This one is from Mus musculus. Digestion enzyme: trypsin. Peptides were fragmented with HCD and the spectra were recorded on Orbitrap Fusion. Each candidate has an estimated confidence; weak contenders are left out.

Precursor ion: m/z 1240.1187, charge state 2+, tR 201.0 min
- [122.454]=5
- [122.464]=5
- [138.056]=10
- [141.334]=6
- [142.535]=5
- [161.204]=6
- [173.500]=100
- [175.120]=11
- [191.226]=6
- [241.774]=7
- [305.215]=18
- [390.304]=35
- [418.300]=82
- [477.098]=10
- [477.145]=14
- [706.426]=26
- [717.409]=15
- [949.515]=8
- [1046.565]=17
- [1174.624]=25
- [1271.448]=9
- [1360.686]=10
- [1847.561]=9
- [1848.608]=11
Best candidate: (tmtpro)-LPSDASEDADQPAGDSAIFLR [0.90]
Modifications: a TMTpro tag on the N-terminus
Monoisotopic mass: 2478.2199 Da
Matched intensity: 55%
Taxon: Mus musculus
Measured neutral mass: 2478.223 Da
Order not shown by the fragments: P2-D4, A5-D8, A9-D10, A13-D15, S16-L20
Peak annotations:
- [122.454]=5 = ?
- [122.464]=5 = ?
- [138.056]=10 = ?
- [141.334]=6 = ?
- [142.535]=5 = ?
- [161.204]=6 = ?
- [173.500]=100 = ?
- [175.120]=11 = y1+
- [191.226]=6 = ?
- [241.774]=7 = ?
- [305.215]=18 = intact tag
- [390.304]=35 = a1+
- [418.300]=82 = b1+
- [477.098]=10 = ?
- [477.145]=14 = ?
- [706.426]=26 = y6+
- [717.409]=15 = b4+
- [949.515]=8 = y9+
- [1046.565]=17 = y10+
- [1174.624]=25 = y11+
- [1271.448]=9 = ?
- [1360.686]=10 = y13+
- [1847.561]=9 = ?
- [1848.608]=11 = ?